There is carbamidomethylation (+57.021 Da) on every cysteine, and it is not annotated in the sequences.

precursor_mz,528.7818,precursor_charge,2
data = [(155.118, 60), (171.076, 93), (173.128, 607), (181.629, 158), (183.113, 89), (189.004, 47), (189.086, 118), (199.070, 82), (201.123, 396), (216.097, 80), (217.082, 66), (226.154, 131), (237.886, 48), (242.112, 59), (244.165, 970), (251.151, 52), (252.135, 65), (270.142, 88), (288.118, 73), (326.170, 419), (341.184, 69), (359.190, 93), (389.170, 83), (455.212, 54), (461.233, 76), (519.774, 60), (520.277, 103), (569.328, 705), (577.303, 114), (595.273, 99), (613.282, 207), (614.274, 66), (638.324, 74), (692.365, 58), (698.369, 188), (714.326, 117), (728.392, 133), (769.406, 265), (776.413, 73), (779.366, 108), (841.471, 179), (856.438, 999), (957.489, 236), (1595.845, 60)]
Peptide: VTSAEPLDPK (prob. 99%)
Molecular formula: C46H77N11O17
Error: -0.8 ppm
Share of listed intensity explained: 71%
Cleavages seen: 7 of 9
Protein match: ATP synthase subunit 5, mitochondrial (ATP5, P09457)
Organism: Saccharomyces cerevisiae
Observed mass: 1055.549 Da
Fragment assignments: 171.08: TS-H2O internal; 173.13: a2; 183.11: b2-H2O; 189.09: TS internal; 201.12: b2; 226.15: y2-H2O; 244.17: y2; 270.14: b3-H2O; 288.12: SAE internal; 326.17: PLD internal; 341.18: b4-H2O; 359.19: b4; 455.21: EPLD internal; 519.77: prec-H2O²⁺; 569.33: y5; 698.37: b7; 769.41: y7; 856.44: y8; 957.49: y9

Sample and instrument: The analysed material came from Saccharomyces cerevisiae. Sample conditions: strain: BY4741; material: isolated vacuoles; genotype: vps35 deletion; time: stationary phase. Enzyme used for proteolysis: trypsin. Run on Orbitrap Eclipse, fragmented with HCD.